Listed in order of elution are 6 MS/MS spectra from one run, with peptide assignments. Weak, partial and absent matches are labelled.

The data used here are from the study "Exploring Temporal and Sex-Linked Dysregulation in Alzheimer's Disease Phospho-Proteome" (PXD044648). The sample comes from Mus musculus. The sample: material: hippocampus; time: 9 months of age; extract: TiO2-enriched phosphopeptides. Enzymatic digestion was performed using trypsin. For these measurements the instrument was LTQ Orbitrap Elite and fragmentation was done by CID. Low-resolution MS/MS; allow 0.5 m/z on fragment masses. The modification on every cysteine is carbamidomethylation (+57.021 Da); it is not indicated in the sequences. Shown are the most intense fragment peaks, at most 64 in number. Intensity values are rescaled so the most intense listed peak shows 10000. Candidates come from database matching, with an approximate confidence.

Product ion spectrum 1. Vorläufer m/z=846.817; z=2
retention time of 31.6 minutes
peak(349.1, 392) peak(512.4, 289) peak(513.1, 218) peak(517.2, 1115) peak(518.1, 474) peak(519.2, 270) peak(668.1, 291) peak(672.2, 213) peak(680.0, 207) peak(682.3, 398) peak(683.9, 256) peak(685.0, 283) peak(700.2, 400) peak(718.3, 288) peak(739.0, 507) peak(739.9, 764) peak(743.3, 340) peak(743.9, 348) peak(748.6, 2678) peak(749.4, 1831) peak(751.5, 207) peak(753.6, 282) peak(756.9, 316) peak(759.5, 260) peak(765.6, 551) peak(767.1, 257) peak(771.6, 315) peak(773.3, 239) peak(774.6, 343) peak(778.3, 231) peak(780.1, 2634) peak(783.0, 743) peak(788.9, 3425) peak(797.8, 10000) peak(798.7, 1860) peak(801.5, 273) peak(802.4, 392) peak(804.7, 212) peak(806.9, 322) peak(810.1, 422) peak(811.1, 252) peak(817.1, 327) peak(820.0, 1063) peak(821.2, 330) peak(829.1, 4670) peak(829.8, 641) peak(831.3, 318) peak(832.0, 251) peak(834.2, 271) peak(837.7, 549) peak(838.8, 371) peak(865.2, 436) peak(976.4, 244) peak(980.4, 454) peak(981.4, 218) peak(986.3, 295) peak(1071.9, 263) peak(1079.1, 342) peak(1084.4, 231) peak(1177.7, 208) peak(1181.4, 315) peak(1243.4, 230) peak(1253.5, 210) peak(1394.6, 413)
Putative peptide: HDTSASTQS[+79.9663]T[+79.9663]PASSR (prob. 0.70); HDTSASTQST[+79.9663]PASS[+79.9663]R (prob. 0.10)
Too few site-determining ions to place the modification firmly.
Annotated peaks, assuming the first: 797.8 -> precursor-H3PO4++ | 517.2 -> y(5)+ | 518.1 -> y(5)+ isotope | 865.2 -> y(7)+ | 700.2 -> b(7)+ | 682.3 -> b(7)-H2O+ | 349.1 -> y(3)+ | 1181.4 -> y(10)+ | 512.4 -> b(5)+ | 767.1 -> y(7)-H3PO4+

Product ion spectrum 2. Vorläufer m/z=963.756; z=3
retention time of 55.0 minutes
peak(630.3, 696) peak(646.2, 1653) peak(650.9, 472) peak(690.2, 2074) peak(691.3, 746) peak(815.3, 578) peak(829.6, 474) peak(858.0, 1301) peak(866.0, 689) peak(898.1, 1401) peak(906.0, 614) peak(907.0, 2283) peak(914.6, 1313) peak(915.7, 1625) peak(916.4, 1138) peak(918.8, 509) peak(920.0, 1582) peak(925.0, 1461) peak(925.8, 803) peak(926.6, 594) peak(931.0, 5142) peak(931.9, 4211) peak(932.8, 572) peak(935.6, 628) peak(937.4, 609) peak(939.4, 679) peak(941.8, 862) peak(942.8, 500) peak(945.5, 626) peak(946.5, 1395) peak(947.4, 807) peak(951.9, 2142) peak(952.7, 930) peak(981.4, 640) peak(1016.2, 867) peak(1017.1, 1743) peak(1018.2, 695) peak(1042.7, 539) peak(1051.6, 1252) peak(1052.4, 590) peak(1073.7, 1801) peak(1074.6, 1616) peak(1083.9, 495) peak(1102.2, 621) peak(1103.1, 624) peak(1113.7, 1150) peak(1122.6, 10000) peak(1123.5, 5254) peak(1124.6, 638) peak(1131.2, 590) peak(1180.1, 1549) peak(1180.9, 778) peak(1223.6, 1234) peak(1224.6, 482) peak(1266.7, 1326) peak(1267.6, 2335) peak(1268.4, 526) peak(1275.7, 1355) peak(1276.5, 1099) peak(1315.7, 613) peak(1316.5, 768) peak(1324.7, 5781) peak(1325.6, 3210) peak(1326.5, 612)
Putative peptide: LQDSSDPDTGSEEEVSSRLS[+79.9663]PPHSPR (prob. 0.75); LQDSSDPDTGSEEEVSS[+79.9663]RLSPPHSPR (prob. 0.05); LQDSSDPDTGSEEEVS[+79.9663]SRLSPPHSPR (prob. 0.05); LQDSSDPDTGSEEEVSSRLSPPHS[+79.9663]PR (prob. 0.05)
Too few site-determining ions to place the modification firmly.
Annotated peaks, assuming the first: 1122.6 -> y(20)++ | 1324.7 -> y(24)++ | 931.0 -> precursor-H3PO4+++ | 690.2 -> y(6)+ | 1073.7 -> y(20)-H3PO4++ or y(19)++ | 1017.1 -> b(19)++ | 646.2 -> b(6)+ | 1180.1 -> y(21)++ | 1275.7 -> y(24)-H3PO4++ | 1051.6 -> b(20)-H3PO4++ | 1223.6 -> y(22)++ | 1016.2 -> b(10)+ or y(18)++ | 691.3 -> y(6)+ isotope | 937.4 -> y(16)++

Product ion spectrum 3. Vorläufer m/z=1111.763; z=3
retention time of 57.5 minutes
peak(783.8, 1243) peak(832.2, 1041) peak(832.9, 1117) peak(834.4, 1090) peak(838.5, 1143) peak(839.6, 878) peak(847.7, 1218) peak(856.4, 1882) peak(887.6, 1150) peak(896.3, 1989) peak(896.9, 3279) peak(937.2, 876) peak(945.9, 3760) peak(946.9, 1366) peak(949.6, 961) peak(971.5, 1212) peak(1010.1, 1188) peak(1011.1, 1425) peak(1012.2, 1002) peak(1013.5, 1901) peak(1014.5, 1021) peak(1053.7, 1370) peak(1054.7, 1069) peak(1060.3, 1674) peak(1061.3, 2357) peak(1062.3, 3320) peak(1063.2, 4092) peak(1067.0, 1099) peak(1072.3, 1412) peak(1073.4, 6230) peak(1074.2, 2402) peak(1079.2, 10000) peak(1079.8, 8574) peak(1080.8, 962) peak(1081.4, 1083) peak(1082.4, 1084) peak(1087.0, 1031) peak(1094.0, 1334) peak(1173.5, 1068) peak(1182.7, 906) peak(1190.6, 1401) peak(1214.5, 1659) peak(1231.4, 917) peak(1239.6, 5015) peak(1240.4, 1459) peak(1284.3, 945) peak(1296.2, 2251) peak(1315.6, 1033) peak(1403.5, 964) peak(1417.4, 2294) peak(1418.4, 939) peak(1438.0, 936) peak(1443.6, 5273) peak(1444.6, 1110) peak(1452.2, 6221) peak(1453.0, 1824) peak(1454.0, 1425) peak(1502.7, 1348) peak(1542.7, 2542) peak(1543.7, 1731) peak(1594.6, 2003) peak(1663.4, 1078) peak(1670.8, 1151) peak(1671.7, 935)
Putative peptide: AEETPSQLDQDTQVQDMDEGS[+79.9663]DDEEEGQK (prob. 0.99)
Theoretical neutral mass: 3332.2671 Da | Cleavages seen: 14 of 28 | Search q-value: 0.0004 | Residues the ladder does not order: A1-E3, S6-Q7, Q10-D11, D16-M17, D18-E19, G20-D22, D23-K29
Annotated peaks: 1079.2 -> precursor-H3PO4+++ | 1452.2 -> y(25)++ | 1443.6 -> b(13)+ | 1239.6 -> y(21)++ | 945.9 -> y(16)++ | 1542.7 -> b(14)+ | 1417.4 -> y(12)+ | 1296.2 -> y(22)++ | 896.3 -> y(15)++ | 856.4 -> b(8)+ | 1543.7 -> b(14)+ isotope | 1060.3 -> y(18)++ | 1214.5 -> b(11)+ | 1190.6 -> y(21)-H3PO4++ | 1502.7 -> y(26)++ | 971.5 -> b(9)+ | 1010.1 -> y(17)++ | 1670.8 -> b(15)+ | 1444.6 -> b(13)+ isotope | 834.4 -> y(7)+ | 1082.4 -> b(10)-NH3+ | 1081.4 -> b(10)-H2O+ or b(19)++ | 1173.5 -> y(10)+ | 832.2 -> y(14)++ | 1315.6 -> b(12)+ | 1403.5 -> y(24)++ | 1418.4 -> y(12)+ isotope | 1671.7 -> b(15)+ isotope

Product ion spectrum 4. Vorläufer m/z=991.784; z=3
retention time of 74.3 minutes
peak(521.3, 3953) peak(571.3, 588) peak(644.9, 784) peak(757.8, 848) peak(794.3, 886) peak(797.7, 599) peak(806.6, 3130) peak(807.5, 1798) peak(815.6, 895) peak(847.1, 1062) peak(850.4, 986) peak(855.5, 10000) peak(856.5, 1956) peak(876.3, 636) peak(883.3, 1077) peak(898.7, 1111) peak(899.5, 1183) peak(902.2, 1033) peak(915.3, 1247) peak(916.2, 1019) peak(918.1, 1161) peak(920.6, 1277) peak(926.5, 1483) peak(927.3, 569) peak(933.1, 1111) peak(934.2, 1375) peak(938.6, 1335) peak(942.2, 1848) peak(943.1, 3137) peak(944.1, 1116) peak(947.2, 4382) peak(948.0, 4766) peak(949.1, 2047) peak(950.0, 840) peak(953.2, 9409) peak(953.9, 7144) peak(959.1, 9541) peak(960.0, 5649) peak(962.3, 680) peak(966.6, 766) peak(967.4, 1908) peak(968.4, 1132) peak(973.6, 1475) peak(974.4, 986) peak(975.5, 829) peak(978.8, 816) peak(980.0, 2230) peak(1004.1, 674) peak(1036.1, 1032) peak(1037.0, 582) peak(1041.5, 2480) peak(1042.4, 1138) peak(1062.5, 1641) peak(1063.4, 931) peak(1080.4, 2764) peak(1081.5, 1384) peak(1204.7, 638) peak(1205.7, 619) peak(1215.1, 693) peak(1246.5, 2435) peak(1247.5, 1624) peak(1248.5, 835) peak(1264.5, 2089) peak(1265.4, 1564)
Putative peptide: EVHDELEDLPSPPPPLS[+79.9663]PPPTTS[+79.9663]PHK (prob. 0.70); EVHDELEDLPSPPPPLS[+79.9663]PPPTT[+79.9663]SPHK (prob. 0.10); EVHDELEDLPSPPPPLS[+79.9663]PPPT[+79.9663]TSPHK (prob. 0.05)
Too few site-determining ions to place the modification firmly.
Annotated peaks, assuming the first: 855.5 -> y(15)++ | 959.1 -> precursor-H3PO4+++ | 947.2 -> y(17)++ | 521.3 -> y(9)++ | 943.1 -> b(25)+++ or y(25)-H2O+++ | 806.6 -> y(15)-H3PO4++ or y(14)++ | 1080.4 -> b(9)+ | 1041.5 -> y(9)+ | 1246.5 -> b(11)-H2O+ | 1264.5 -> b(11)+ | 967.4 -> b(8)+ | 1062.5 -> b(9)-H2O+ | 1247.5 -> b(11)-H2O+ isotope | 1265.4 -> b(11)+ isotope | 926.5 -> y(8)-H2O+ | 1081.5 -> b(9)+ isotope | 918.1 -> b(17)-H3PO4++ | 1042.4 -> y(9)+ isotope | 968.4 -> b(8)+ isotope | 883.3 -> b(16)++ or y(24)-H3PO4+++ | 1063.4 -> b(9)-H2O+ isotope | 966.6 -> b(18)-H3PO4++ | 1004.1 -> y(18)++ | 1204.7 -> b(22)-H2O++

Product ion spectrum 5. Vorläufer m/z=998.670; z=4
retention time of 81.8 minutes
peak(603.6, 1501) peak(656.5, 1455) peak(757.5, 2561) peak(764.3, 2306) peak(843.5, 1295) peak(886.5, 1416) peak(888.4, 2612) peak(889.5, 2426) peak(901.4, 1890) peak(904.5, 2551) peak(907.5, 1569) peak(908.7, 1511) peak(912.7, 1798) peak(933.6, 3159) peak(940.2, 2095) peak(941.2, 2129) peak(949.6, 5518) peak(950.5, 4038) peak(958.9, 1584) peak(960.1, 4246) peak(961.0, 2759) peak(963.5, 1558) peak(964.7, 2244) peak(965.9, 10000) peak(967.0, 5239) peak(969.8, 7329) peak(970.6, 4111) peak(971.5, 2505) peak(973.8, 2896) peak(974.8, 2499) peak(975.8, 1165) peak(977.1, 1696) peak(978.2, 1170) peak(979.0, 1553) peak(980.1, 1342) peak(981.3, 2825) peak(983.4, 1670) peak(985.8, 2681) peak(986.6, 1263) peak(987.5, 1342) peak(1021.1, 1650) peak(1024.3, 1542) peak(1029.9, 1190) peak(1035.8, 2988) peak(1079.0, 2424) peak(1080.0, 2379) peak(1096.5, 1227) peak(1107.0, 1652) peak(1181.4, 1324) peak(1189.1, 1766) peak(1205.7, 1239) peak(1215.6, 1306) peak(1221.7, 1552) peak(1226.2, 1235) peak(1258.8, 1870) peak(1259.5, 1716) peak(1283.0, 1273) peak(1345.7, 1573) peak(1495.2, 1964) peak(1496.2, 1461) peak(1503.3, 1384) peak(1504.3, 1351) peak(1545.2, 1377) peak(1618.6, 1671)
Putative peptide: IDEPNT[+79.9663]PYHNM[+15.9949]IGDDEDAYSDSEGNEVMTPDILAK (prob. 0.55); IDEPNTPYHNM[+15.9949]IGDDEDAYSDS[+79.9663]EGNEVMTPDILAK (prob. 0.10); IDEPNTPYHNM[+15.9949]IGDDEDAYS[+79.9663]DSEGNEVMTPDILAK (prob. 0.10); IDEPNTPY[+79.9663]HNM[+15.9949]IGDDEDAYSDSEGNEVMTPDILAK (prob. 0.05)
Too few site-determining ions to place the modification firmly.
Annotated peaks, assuming the first: 888.4 -> y(8)+ | 757.5 -> y(7)+ | 1618.6 -> y(15)+ or b(28)++ | 656.5 -> y(6)+ | 1503.3 -> b(26)++ | 987.5 -> y(9)+

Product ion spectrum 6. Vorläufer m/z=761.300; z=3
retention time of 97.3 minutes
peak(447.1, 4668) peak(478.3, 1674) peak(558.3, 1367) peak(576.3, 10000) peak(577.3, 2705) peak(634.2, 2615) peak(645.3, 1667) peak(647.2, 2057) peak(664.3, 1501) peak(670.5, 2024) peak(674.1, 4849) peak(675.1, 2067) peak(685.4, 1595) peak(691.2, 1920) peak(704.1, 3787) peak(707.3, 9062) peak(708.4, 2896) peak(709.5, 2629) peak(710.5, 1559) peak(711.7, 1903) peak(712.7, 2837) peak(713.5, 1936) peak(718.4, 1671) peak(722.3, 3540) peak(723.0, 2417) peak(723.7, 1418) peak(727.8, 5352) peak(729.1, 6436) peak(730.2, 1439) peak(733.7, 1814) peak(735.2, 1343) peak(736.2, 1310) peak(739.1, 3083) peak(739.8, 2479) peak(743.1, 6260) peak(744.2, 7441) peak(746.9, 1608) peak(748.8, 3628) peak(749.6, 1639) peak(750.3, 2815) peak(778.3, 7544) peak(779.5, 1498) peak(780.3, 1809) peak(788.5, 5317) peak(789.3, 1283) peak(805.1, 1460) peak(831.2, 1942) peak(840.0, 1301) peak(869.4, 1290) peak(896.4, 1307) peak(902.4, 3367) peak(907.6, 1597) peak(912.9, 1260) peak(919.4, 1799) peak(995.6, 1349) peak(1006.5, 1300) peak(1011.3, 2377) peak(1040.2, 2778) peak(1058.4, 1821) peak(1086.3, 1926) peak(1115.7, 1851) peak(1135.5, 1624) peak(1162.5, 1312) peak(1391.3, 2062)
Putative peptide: S[+79.9663]PESLSS[+79.9663]PAMEDLAMEWGGK (prob. 0.35); S[+79.9663]PES[+79.9663]LSSPAMEDLAMEWGGK (prob. 0.35); S[+79.9663]PESLS[+79.9663]SPAMEDLAMEWGGK (prob. 0.15); SPES[+79.9663]LSS[+79.9663]PAMEDLAMEWGGK (prob. 0.05)
Too few site-determining ions to place the modification firmly.
Annotated peaks, assuming the first: 576.3 -> y(5)+ | 707.3 -> y(6)+ | 778.3 -> y(7)+ | 729.1 -> precursor-H3PO4+++ | 788.5 -> b(14)++ | 447.1 -> y(4)+ | 704.1 -> b(13)-H3PO4++ | 708.4 -> y(6)+ isotope | 750.3 -> b(7)-H3PO4+ | 1040.2 -> b(18)++ | 577.3 -> y(5)+ isotope | 634.2 -> y(11)++ | 1011.3 -> b(17)++ | 1391.3 -> b(12)+ | 647.2 -> b(12)-H3PO4++ | 1058.4 -> y(19)++ | 1135.5 -> y(10)+ | 779.5 -> y(7)+ isotope | 805.1 -> b(15)-H3PO4++ | 558.3 -> y(5)-H2O+ | 1006.5 -> y(9)+ | 869.4 -> b(16)-H3PO4++